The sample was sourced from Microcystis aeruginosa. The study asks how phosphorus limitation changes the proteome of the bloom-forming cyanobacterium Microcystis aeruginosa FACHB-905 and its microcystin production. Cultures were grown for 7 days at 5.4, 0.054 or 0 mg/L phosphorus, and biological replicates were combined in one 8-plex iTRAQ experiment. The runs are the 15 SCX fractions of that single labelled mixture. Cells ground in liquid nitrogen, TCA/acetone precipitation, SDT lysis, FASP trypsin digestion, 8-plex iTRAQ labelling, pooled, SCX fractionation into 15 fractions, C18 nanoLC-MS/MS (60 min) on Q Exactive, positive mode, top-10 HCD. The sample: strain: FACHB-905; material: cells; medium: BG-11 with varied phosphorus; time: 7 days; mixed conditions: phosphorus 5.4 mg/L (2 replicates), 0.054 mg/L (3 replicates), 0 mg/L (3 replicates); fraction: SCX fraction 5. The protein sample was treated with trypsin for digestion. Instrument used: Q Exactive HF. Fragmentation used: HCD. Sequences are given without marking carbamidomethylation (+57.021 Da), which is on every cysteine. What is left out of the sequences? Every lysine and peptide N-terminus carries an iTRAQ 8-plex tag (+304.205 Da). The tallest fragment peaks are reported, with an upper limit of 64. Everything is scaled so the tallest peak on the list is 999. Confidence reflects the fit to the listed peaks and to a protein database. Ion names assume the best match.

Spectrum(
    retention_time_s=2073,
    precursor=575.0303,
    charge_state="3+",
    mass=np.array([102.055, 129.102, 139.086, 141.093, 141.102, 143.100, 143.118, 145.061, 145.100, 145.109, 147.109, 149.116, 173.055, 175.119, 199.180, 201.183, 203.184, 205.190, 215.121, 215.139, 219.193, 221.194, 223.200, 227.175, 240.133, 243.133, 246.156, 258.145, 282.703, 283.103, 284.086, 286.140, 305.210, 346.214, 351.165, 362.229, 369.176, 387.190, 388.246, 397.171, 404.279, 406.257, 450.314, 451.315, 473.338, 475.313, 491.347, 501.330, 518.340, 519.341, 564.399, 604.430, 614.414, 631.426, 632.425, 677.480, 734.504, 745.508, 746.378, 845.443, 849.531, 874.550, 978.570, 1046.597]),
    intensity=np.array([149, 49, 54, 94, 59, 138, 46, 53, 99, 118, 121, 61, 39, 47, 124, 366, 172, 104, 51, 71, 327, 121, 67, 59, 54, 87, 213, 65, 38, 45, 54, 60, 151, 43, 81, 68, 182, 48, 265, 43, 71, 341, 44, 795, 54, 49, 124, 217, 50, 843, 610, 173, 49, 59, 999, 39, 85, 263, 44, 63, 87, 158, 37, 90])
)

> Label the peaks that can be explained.
y1 +K: 451.315
y2 +L: 564.399
y2^2: 282.703
y3 +I: 677.480
y4 +G: 734.504
y5 +N[+0.9840]: 849.531
y6 +E: 978.570
b1 +T: 406.257
b2 +L: 519.341
b3 +L: 632.425
b4 +I: 745.508
b5 +E: 874.550
b7 +N[+0.9840]G: 1046.597
b2-H2O: 501.330
b3-H2O: 614.414
a2: 491.347
a3: 604.430
N[+0.9840]G-CO internal: 145.061
N[+0.9840]G internal: 173.055
LL-CO internal: 199.180
IE-CO internal: 215.139
LL internal: 227.175
IE internal: 243.133
N[+0.9840]GI internal: 286.140
imm E: 102.055
tag ion: 305.210

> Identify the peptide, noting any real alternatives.
TLLIEN[+0.9840]GILK
Reliability: confident

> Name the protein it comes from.
Putative modulator of DNA gyrase (MAE_33710, B0JMA8), residues 333 to 342.

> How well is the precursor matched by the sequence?
Computed m/z 575.0324, giving -3.6 ppm error.